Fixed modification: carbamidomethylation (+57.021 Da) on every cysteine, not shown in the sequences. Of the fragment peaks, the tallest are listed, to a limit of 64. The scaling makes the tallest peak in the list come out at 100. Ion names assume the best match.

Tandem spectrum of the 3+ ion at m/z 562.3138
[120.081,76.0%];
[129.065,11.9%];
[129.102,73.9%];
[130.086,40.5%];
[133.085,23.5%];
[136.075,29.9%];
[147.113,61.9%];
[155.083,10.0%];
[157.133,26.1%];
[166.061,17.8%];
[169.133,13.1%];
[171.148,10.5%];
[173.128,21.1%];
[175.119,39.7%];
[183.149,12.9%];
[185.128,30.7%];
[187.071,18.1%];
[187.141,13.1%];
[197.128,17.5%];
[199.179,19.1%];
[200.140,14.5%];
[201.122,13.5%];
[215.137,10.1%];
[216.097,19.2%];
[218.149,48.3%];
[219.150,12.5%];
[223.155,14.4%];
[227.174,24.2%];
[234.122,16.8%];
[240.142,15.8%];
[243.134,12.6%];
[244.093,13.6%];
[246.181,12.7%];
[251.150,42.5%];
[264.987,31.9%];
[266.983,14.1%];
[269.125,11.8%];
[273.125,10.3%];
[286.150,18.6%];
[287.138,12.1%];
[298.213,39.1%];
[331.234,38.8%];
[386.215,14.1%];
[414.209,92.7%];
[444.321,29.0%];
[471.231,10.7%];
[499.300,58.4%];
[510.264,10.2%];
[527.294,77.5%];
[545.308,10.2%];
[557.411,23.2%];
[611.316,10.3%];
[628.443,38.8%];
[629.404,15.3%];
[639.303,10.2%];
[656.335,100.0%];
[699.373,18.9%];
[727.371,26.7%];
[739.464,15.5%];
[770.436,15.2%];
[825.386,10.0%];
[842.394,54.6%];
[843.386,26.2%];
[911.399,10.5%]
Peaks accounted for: 147.113 -> y1 +K | 218.149 -> y2 +A | 331.234 -> y3 +L | 444.321 -> y4 +L | 628.443 -> y6 +AL | 286.150 -> b2 +RE | 414.209 -> b3 +Q | 527.294 -> b4 +L | 656.335 -> b5 +E | 727.371 -> b6 +A | 842.394 -> b7 +D | 129.102 -> y1-H2O | 130.086 -> y1-NH3 | 200.140 -> y2-H2O | 201.122 -> y2-NH3 | 739.464 -> y7-NH3 | 269.125 -> b2-NH3 | 510.264 -> b4-NH3 | 639.303 -> b5-NH3 | 386.215 -> a3 | 499.300 -> a4 | 699.373 -> a6 | 157.133 -> internal AL-CO | 185.128 -> internal AL | 187.071 -> internal AD | 199.179 -> internal LL-CO | 215.137 -> internal LE-CO | 216.097 -> internal SQ | 227.174 -> internal LL | 243.134 -> internal LE | 298.213 -> internal ALL
Proposed peptides:
1. REQLEADSQALLLAK 0.99
Mods: none; Elemental formula: C72H125N21O25; Calculated mass: 1683.9155 Da; Precursor error: +2.4 ppm; Cleavages seen: 11 of 14; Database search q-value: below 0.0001; From protein: Rootletin (Crocc, Q8CJ40); Protein positions: 928-942; Measured neutral mass: 1683.920 Da

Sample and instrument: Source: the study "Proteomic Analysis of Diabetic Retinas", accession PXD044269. The sample was sourced from Mus musculus. Proteolysis was carried out with trypsin. Peptides were fragmented with HCD and the spectra were recorded on LTQ Orbitrap Velos.